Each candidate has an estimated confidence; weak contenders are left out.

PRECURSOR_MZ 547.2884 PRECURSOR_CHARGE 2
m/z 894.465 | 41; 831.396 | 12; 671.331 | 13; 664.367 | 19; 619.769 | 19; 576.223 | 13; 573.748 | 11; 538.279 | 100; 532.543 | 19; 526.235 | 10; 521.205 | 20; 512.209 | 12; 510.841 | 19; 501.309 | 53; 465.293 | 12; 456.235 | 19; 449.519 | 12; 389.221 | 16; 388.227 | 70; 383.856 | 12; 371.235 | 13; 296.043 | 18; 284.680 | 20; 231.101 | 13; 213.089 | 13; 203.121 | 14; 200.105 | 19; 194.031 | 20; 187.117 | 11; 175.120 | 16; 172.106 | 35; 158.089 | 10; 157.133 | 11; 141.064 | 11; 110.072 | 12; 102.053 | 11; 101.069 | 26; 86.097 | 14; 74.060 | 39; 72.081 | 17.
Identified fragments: [(175.12, "y1 +R"), (388.23, "y4 +AAA"), (501.31, "y5 +L"), (664.37, "y6 +Y"), (894.47, "y8 +TE"), (200.11, "b2 +QA"), (158.09, "y1-NH3"), (576.22, "b5-NH3"), (831.40, "b8-NH3"), (101.07, "a1"), (172.11, "a2"), (538.28, "p-H2O(2+)"), (74.06, "imm. T"), (86.10, "imm. L/I")]
Best candidate: QATEYLAAAR (near certain)
Chemical formula: C47H76N14O16
Precursor error: +5.4 ppm
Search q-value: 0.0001
Measured neutral mass: 1092.562 Da
Stretches of unproven order: Q1-A2, T3-E4

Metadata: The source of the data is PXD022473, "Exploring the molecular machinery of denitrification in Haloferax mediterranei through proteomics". The biological material was derived from Haloferax mediterranei ATCC 33500. The sample: strain: R-4 (ATCC 33500); material: membrane fraction (detergent micelles); genotype: wild type; treatment: anaerobic with 50 mM nitrate (denitrifying); time: 6 days anaerobic incubation; medium: 20% salt water with 0.5% yeast extract; extract: Triton X-100 solubilised membrane proteins; method: reversed-phase peptide LC, positive ESI QTOF, Auto MS/MS. Proteins were subjected to digestion with trypsin. Dissociation method: CID.